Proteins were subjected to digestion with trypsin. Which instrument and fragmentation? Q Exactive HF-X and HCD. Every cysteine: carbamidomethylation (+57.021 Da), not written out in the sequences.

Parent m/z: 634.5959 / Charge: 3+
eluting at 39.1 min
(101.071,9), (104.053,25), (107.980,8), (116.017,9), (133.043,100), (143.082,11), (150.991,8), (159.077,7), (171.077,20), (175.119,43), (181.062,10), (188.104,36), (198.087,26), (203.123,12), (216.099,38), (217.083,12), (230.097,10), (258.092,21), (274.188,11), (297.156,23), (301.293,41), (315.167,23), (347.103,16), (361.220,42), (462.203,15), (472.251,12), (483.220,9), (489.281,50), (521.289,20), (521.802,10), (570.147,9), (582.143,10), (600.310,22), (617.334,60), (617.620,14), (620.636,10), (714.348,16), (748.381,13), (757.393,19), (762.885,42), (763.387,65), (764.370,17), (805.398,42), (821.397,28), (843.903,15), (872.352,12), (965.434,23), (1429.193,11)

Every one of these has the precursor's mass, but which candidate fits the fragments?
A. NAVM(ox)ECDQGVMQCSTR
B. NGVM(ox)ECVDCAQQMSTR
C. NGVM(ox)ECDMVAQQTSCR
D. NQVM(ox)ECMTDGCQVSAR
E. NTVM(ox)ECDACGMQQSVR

Chosen: E (NTVM(ox)ECDACGMQQSVR). Matched b and y ions stand at 1 for A, 2 for B, 1 for C, 1 for D and 12 for E.

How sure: very strong, 99%
Assignments:
- Imm-Q, 101.071
- Imm-M, 104.053
- Imm-C(cam), 133.043
- y1, 175.119
- a2, 188.104
- b2-H2O, 198.087
- b2, 216.099
- y2, 274.188
- b3-H2O, 297.156
- b3, 315.167
- internal CDA, 347.103
- y3, 361.220
- b4, 462.203
- y4-NH3, 472.251
- y8++, 483.220
- y4, 489.281
- y5-NH3, 600.310
- y5, 617.334
- y6, 748.381
- y7, 805.398
- y8, 965.434